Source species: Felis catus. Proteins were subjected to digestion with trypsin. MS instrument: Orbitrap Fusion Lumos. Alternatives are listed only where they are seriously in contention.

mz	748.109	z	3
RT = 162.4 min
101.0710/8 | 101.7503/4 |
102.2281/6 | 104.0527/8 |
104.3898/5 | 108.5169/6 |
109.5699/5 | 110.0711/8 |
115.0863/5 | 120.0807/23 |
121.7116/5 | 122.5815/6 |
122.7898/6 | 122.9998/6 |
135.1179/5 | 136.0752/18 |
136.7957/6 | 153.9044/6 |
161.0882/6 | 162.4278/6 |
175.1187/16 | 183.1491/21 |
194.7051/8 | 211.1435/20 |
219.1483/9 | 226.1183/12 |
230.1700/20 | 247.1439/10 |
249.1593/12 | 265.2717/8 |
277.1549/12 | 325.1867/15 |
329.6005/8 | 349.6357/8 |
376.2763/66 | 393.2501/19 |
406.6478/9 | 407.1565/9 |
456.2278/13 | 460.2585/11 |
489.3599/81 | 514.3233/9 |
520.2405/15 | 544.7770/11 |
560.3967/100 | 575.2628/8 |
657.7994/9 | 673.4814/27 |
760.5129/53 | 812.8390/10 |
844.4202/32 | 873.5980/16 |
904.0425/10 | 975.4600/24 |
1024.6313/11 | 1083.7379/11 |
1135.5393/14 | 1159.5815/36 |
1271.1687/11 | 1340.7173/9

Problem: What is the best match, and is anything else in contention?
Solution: IYQDPQVMLAPLISIALK[TMT6plex]
Certainty: firm, 99%

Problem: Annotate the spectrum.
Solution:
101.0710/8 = imm. Q | 101.7503/4 = unknown |
102.2281/6 = unknown | 104.0527/8 = imm. M |
104.3898/5 = unknown | 108.5169/6 = unknown |
109.5699/5 = unknown | 110.0711/8 = unknown |
115.0863/5 = unknown | 120.0807/23 = unknown |
121.7116/5 = unknown | 122.5815/6 = unknown |
122.7898/6 = unknown | 122.9998/6 = unknown |
135.1179/5 = unknown | 136.0752/18 = imm. Y |
136.7957/6 = unknown | 153.9044/6 = unknown |
161.0882/6 = unknown | 162.4278/6 = unknown |
175.1187/16 = unknown | 183.1491/21 = PL-CO internal |
194.7051/8 = unknown | 211.1435/20 = PL internal |
219.1483/9 = unknown | 226.1183/12 = PQ internal |
230.1700/20 = cleaved tag | 247.1439/10 = unknown |
249.1593/12 = a2+ | 265.2717/8 = unknown |
277.1549/12 = b2+ | 325.1867/15 = PQV internal |
329.6005/8 = unknown | 349.6357/8 = unknown |
376.2763/66 = y1+ | 393.2501/19 = unknown |
406.6478/9 = unknown | 407.1565/9 = YQD internal |
456.2278/13 = PQVM internal | 460.2585/11 = unknown |
489.3599/81 = y2+ | 514.3233/9 = unknown |
520.2405/15 = b4+ | 544.7770/11 = unknown |
560.3967/100 = y3+ | 575.2628/8 = unknown |
657.7994/9 = unknown | 673.4814/27 = y4+ |
760.5129/53 = y5+ | 812.8390/10 = unknown |
844.4202/32 = b7+ | 873.5980/16 = y6+ |
904.0425/10 = unknown | 975.4600/24 = b8+ |
1024.6313/11 = unknown | 1083.7379/11 = y8+ |
1135.5393/14 = unknown | 1159.5815/36 = b10+ |
1271.1687/11 = unknown | 1340.7173/9 = unknown